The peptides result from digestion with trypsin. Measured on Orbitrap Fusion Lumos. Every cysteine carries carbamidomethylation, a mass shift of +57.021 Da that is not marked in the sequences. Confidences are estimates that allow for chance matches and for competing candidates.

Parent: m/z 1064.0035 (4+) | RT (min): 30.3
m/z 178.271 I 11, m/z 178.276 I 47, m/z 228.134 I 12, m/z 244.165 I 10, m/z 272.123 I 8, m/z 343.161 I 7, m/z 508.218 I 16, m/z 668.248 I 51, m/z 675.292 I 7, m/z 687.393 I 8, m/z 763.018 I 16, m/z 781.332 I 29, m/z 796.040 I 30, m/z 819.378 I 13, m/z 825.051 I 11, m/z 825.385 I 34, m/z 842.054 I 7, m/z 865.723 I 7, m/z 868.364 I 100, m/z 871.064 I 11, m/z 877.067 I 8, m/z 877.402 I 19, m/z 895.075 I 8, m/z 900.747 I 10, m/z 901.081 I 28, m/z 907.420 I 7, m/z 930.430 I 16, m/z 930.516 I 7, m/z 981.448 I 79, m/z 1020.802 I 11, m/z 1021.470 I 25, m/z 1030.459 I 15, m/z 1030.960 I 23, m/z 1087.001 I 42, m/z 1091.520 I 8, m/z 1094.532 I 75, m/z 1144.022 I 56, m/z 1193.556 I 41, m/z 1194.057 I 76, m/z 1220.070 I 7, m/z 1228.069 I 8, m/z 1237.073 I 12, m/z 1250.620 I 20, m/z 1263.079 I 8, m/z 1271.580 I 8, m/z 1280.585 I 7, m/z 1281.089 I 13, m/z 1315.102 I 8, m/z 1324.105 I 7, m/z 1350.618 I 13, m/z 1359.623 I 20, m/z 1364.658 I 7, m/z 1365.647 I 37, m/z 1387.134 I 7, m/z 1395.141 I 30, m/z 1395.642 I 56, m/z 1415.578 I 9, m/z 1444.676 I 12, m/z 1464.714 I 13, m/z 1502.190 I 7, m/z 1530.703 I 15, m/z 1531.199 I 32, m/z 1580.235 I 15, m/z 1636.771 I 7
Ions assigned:
y4 508.218
y5 668.248
y6 781.332
y7 868.364
y8 981.448
y9 1094.532
y11 1250.620
y12 1365.647
y13 1464.714
b6 687.393
b9 930.516
b13 1364.658
b19++ 1030.459
b20++ 1087.001
b21++ 1144.022
b21+++ 763.018
b22++ 1193.556
b22+++ 796.040
b23++ 1237.073
b23+++ 825.051
b24++ 1280.585
b25++ 1324.105
b26++ 1359.623
b27++ 1395.141
b27+++ 930.430
b28++ 1444.676
b29++ 1502.190
b30++ 1530.703
b30+++ 1020.802
b31++ 1580.235
b32++ 1636.771
b32+++ 1091.520
b23-H2O++ 1228.069
b24-H2O++ 1271.580
b25-H2O++ 1315.102
b26-H2O++ 1350.618
internal-LN 228.134
internal-VDG 272.123
internal-AVDG 343.161
b19++ 13C 1030.960
b22++ 13C 1194.057
b24++ 13C 1281.089
b27++ 13C 1395.642
b30++ 13C 1531.199
Proposed sequence: SVIHHLTAASSEMDEEHGQLNVSSSAAVDGVIISLCCNSK, 0.99
Molecular formula: C175H286N52O65S3
Calculated mass: 4251.9835 Da
Error: +0.3 ppm
Explained intensity: 79%
Cleavages seen: 21 of 39
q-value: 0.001
Precursor neutral mass: 4251.985 Da
Order taken from the database: S1-L6, T7-A9, S10-M13, D14-Q19, C37-K40